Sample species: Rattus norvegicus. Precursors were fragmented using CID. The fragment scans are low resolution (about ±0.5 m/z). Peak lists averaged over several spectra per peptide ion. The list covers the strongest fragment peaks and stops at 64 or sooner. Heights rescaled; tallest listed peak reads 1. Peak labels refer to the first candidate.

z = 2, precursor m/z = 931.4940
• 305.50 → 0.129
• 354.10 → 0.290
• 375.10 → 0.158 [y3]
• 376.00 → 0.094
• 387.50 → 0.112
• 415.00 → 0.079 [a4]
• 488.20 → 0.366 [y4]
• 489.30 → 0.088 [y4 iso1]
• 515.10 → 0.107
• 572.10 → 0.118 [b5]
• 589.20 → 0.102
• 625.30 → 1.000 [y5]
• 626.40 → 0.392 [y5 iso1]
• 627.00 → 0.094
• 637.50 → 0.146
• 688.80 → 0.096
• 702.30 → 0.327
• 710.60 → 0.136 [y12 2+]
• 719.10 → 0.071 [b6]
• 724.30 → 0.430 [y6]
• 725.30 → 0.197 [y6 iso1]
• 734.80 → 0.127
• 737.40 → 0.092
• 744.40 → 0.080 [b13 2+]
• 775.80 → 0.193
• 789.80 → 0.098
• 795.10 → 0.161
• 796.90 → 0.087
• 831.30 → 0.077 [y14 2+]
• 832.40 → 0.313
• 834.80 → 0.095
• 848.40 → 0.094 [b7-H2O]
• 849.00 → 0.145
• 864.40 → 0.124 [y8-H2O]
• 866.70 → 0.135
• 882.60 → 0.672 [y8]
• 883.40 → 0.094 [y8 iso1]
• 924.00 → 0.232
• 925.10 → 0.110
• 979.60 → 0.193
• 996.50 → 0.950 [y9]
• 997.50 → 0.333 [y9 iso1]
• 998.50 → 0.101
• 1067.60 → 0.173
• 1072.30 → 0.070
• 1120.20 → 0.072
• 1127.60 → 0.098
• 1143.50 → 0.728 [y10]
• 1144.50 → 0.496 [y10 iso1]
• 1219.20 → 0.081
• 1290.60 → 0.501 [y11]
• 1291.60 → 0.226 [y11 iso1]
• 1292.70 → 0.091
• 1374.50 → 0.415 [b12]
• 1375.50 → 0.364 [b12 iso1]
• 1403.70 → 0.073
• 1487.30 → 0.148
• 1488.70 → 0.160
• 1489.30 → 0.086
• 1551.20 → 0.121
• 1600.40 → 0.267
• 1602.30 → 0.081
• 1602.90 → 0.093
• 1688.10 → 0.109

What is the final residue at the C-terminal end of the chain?
Arginine [R].

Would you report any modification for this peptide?
Nope.

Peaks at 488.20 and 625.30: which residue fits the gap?
gap=137.10; residue=histidine (H); residue mass=137.06

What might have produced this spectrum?
LSLEEFFNSAVHLLSR 99%

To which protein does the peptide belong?
Kalirin (Kalrn, P97924), residues 170 to 185.

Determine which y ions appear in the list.
y3, y4, y5, y6, y8, y9, y10, y11, y12 and y14.